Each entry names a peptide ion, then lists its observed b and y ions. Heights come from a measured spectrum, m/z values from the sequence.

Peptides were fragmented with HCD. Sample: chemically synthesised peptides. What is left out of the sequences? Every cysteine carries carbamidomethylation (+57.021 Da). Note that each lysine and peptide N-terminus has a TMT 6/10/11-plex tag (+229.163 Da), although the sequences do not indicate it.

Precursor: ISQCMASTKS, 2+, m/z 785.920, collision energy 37
- peak 343.254 / 1000 <b1>
- peak 430.286 / 310 <b2>
- peak 463.308 / 330 <y2>
- peak 558.345 / 270 <b3>
- peak 564.355 / 300 <y3>
- peak 651.387 / 490 <y4>
- peak 718.376 / 230 <b4>
- peak 722.425 / 480 <y5>
- peak 733.399 / 490 <b9++>
- peak 849.416 / 340 <b5>
- peak 853.465 / 170 <y6>
- peak 920.453 / 250 <b6>
- peak 1007.485 / 200 <b7>
- peak 1013.496 / 130 <y7>
- peak 1228.586 / 460 <y9>

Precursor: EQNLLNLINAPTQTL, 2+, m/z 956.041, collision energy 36
- peak 132.102 / 110 <y1>
- peak 233.150 / 50 <y2>
- peak 359.213 / 130 <b1>
- peak 361.208 / 100 <y3>
- peak 462.256 / 30 <y4>
- peak 487.271 / 140 <b2>
- peak 559.309 / 370 <y5>
- peak 601.314 / 420 <b3>
- peak 630.346 / 80 <y6>
- peak 714.398 / 650 <b4>
- peak 744.389 / 10 <y7>
- peak 827.482 / 560 <b5>
- peak 941.525 / 1000 <b6>
- peak 1054.609 / 560 <b7>
- peak 1167.693 / 210 <b8>
- peak 1281.736 / 200 <b9>
- peak 1352.774 / 120 <b10>

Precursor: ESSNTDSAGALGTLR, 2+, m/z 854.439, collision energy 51
- peak 175.119 / 1000 <y1>
- peak 288.203 / 170 <y2>
- peak 359.213 / 650 <b1>
- peak 389.251 / 40 <y3>
- peak 446.245 / 320 <b2>
- peak 533.277 / 310 <b3>
- peak 559.356 / 50 <y5>
- peak 647.320 / 450 <b4>
- peak 687.415 / 30 <y7>
- peak 748.367 / 100 <b5>
- peak 758.452 / 30 <y8>
- peak 863.394 / 480 <b6>
- peak 950.426 / 130 <b7>
- peak 960.511 / 20 <y10>
- peak 1021.464 / 40 <b8>
- peak 1078.485 / 80 <b9>
- peak 1149.522 / 20 <b10>

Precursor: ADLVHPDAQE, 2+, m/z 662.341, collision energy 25
- peak 148.060 / 20 <y1>
- peak 276.119 / 100 <y2>
- peak 301.207 / 30 <b1>
- peak 347.156 / 60 <y3>
- peak 383.226 / 350 <b5++>
- peak 416.234 / 200 <b2>
- peak 431.753 / 40 <b6++>
- peak 462.183 / 20 <y4>
- peak 489.266 / 1000 <b7++>
- peak 524.785 / 590 <b8++>
- peak 529.318 / 270 <b3>
- peak 559.236 / 770 <y5>
- peak 588.814 / 670 <b9++>
- peak 628.387 / 950 <b4>

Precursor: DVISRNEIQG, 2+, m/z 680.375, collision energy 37
- peak 345.197 / 980 <b1>
- peak 444.266 / 650 <b2>
- peak 557.350 / 620 <b3>
- peak 644.382 / 360 <b4>
- peak 716.369 / 140 <y6>
- peak 803.401 / 530 <y7>
- peak 916.485 / 520 <y8>
- peak 1015.553 / 1000 <y9>

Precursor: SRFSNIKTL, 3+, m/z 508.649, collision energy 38
- peak 132.102 / 148 <y1>
- peak 233.150 / 475 <y2>
- peak 237.155 / 443 <b2++>
- peak 310.690 / 66 <b3++>
- peak 317.202 / 49 <b1>
- peak 354.206 / 98 <b4++>
- peak 411.227 / 410 <b5++>
- peak 467.769 / 197 <b6++>
- peak 473.303 / 49 <b2>
- peak 590.407 / 1000 <y3>
- peak 620.372 / 82 <b3>
- peak 646.398 / 115 <b7++>
- peak 703.492 / 262 <y4>
- peak 707.404 / 49 <b4>
- peak 817.534 / 98 <y5>
- peak 821.447 / 164 <b5>
- peak 904.567 / 82 <y6>
- peak 934.531 / 148 <b6>
- peak 1051.635 / 66 <y7>